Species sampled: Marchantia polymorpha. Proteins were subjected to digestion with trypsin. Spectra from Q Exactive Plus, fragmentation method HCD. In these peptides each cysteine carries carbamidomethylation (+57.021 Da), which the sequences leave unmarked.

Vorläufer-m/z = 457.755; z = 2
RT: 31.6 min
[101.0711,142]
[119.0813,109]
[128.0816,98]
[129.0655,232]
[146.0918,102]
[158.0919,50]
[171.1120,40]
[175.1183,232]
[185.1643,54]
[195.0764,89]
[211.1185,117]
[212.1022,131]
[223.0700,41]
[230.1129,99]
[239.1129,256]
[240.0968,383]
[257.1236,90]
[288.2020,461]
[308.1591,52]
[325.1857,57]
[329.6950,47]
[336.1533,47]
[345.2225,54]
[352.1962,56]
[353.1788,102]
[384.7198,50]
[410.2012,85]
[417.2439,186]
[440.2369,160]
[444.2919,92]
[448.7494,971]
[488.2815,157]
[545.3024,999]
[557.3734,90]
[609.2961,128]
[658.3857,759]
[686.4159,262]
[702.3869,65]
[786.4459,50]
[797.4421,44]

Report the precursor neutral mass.
M = (m/z − 1.00728) × 2 = 913.495 Da.

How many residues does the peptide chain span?
A total of 8 residues.

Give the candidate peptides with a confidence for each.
{"QQLGAEIR": "near certain, 99%"}

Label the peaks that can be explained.
y5 545.3024; precursor-H2O²⁺ 448.7494; y6 658.3857; y2 288.2020; b2-NH3 240.0968; b2-H2O 239.1129; int GA 129.0655; y1 175.1183; y3 417.2439; y4 488.2815; a1 101.0711; b6-H2O 609.2961; b3-NH3 353.1788; b2 257.1236; b4-NH3 410.2012; b3-H2O 352.1962; y1-NH3 158.0919; y7 786.4459; y7-H2O²⁺ 384.7198; y6²⁺ 329.6950; int LG 171.1120
Likely interfering peptide: TQEIVVAR (2+), giving b2 230.1129; y3 345.2225; y4 444.2919; y5 557.3734; y6 686.4159